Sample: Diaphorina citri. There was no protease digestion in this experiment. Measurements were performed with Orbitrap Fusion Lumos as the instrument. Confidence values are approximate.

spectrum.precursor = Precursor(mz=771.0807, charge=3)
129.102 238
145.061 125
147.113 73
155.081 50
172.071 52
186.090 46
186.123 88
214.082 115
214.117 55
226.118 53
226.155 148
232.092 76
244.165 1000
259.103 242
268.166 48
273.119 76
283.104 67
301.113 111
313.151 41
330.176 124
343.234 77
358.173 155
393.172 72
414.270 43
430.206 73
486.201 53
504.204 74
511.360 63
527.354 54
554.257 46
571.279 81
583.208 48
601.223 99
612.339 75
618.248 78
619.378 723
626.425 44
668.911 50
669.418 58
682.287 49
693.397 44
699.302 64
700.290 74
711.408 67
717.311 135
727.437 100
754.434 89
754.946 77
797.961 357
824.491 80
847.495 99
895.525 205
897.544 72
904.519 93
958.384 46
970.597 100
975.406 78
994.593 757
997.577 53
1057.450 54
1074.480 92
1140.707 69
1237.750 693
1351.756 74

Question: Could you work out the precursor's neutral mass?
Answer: The value is 2310.220 Da, the product of (m/z − 1.00728) and 3.

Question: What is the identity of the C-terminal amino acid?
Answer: The residue is lysine (K).

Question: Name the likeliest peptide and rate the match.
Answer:
- SGSSGQNVSGNVPGLSEKVLAVPK (99%)

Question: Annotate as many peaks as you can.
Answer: 129.102 y1-H2O; 145.061 b2; 147.113 y1; 155.081 internal-PG; 172.071 internal-GN; 186.123 internal-NV-CO; 214.082 b3-H2O; 214.117 internal-NV; 226.155 y2-H2O; 232.092 b3; 244.165 y2; 259.103 internal-SGN; 268.166 internal-PGL; 273.119 internal-SGQ; 301.113 b4-H2O; 343.234 y3; 358.173 internal-NVSG; 414.270 y4; 504.204 b6; 527.354 y5; 601.223 b7-NH3; 618.248 b7; 619.378 y12^2; 626.425 y6; 668.911 y13^2; 669.418 y13^2 isotope; 699.302 b8-H2O; 700.290 b8-NH3; 717.311 b8; 797.961 y16^2; 847.495 y17^2; 904.519 y18^2; 958.384 b11-NH3; 970.597 y9; 975.406 b11; 1057.450 b12-NH3; 1074.480 b12; 1140.707 y11; 1237.750 y12

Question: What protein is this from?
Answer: Uncharacterized protein LOC113472191 isoform X1 (LOC113472191, A0A3Q0JGY9), residues 26 to 49.

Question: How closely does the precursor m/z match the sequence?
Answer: The deviation from the calculated m/z of 771.0799 is +1.0 ppm.

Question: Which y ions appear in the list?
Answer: y1, y2, y3, y4, y5, y6, y9, y11, y12, y13, y16, y17 and y18.